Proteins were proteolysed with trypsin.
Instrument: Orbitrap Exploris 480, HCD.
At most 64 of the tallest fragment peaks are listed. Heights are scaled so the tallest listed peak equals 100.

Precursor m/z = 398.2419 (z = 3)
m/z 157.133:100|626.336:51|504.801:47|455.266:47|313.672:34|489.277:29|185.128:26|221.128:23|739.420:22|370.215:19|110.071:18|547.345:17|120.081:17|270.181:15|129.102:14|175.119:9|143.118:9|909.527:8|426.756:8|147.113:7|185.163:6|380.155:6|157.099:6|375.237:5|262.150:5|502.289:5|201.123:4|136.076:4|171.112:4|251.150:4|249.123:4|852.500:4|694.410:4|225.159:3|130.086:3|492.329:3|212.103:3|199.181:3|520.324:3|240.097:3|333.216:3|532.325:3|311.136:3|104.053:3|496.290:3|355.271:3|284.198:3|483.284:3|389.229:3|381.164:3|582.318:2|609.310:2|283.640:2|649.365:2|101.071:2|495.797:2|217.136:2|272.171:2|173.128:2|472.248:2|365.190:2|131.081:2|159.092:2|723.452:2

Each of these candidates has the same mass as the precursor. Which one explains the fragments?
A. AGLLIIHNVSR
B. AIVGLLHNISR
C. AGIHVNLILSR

B: AIVGLLHNISR.

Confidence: 0.99
Labelled peaks: 175.12 is y1 | 262.15 is y2 | 375.24 is y3 | 489.28 is y4 | 626.34 is y5 | 313.67 is y5++ | 739.42 is y6 | 370.22 is y6++ | 852.50 is y7 | 426.76 is y7++ | 909.53 is y8 | 455.27 is y8++ | 504.80 is y9++ | 185.13 is b2 | 284.20 is b3 | 472.25 is y4-NH3 | 609.31 is y5-NH3 | 495.80 is y9-H2O++ | 496.29 is y9-NH3++ | 157.13 is a2 | 129.10 is int(VG-CO) | 143.12 is int(GL-CO) | 157.10 is int(VG) | 171.11 is int(GL) | 173.13 is int(IS-CO) | 201.12 is int(IS) | 251.15 is int(LH) | 270.18 is int(IVG) | 365.19 is int(LHN) | 110.07 is imm(H)